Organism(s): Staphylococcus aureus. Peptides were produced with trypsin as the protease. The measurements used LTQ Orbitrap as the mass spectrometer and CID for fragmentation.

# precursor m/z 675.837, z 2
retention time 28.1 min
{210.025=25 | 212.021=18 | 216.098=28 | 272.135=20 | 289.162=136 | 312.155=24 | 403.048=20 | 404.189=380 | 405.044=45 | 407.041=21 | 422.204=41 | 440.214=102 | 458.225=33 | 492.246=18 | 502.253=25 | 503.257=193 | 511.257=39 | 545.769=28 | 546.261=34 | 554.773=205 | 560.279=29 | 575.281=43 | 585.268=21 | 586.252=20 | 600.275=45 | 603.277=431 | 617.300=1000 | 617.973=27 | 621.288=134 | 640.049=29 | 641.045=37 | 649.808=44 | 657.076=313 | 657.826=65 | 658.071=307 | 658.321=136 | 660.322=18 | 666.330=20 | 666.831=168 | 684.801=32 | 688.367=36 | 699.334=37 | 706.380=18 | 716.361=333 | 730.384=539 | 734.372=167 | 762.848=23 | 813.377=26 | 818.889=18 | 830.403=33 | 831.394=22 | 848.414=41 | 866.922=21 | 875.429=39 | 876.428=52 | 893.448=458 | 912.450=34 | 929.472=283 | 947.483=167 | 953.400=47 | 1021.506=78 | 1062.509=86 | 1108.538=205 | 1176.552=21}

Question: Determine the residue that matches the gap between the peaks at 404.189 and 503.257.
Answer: The gap amounts to 99.068; the matching residue is valine (V) at residue mass 99.068.

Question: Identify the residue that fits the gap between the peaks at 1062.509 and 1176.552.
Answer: Delta = 114.043; match: asparagine (N) (residue mass 114.043).

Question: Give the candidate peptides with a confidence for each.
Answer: ELSQYINVDNR
Confidence: very strong

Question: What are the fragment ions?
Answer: [(216.098, "SQ internal"), (272.135, "y_2-NH3"), (289.162, "y_2"), (312.155, "b_3-H2O"), (404.189, "y_3"), (440.214, "b_4-H2O"), (458.225, "b_4"), (492.246, "LSQY internal"), (502.253, "y_8-H2O^2"), (503.257, "y_4"), (511.257, "y_8^2"), (545.769, "y_9-H2O^2"), (546.261, "y_9-NH3^2"), (554.773, "y_9^2"), (600.275, "y_5-NH3"), (603.277, "b_5-H2O"), (617.300, "y_5"), (621.288, "b_5"), (666.831, "parent-H2O^2"), (706.380, "a_6"), (716.361, "b_6-H2O"), (730.384, "y_6"), (734.372, "b_6"), (830.403, "b_7-H2O"), (831.394, "b_7-NH3"), (848.414, "b_7"), (875.429, "y_7-H2O"), (876.428, "y_7-NH3"), (893.448, "y_7"), (929.472, "b_8-H2O"), (947.483, "b_8"), (1021.506, "y_8"), (1062.509, "b_9"), (1108.538, "y_9"), (1176.552, "b_10")]

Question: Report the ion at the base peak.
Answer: The ion at m/z 617.300 is y_5, corresponding to the last 5 residues (NVDNR), charge 1+.